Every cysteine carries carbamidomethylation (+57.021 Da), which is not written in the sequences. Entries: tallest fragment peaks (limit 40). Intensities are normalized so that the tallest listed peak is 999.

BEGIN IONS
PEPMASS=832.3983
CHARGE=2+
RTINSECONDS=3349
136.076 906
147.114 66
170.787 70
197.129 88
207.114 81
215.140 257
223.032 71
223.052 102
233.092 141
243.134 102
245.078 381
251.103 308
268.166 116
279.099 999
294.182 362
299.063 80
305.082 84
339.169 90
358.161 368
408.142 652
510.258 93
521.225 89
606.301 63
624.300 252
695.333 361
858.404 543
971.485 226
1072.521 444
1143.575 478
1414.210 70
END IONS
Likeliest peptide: YDELATLYANSEFK
Confidence: very strong
Elemental formula: C76H110N16O26
Measured neutral mass: 1662.782 Da
Fragment ions:
279.099	b2
136.076	immonium Y
408.142	b3
858.404	y7
1143.575	y10
1072.521	y9
245.078	int DE
358.161	int DEL
294.182	y2
695.333	y6
251.103	a2
215.140	int TL
624.300	y5
971.485	y8
243.134	int EL
510.258	y4
521.225	b4
197.129	int TL-H2O
147.114	y1

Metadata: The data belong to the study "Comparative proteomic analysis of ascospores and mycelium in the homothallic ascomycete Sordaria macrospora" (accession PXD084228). This one is from Sordaria macrospora. Recorded for this sample: genotype: wild type; medium: SWG medium. Digestion was done with trypsin. Instrument and fragmentation method: Q Exactive HF, HCD.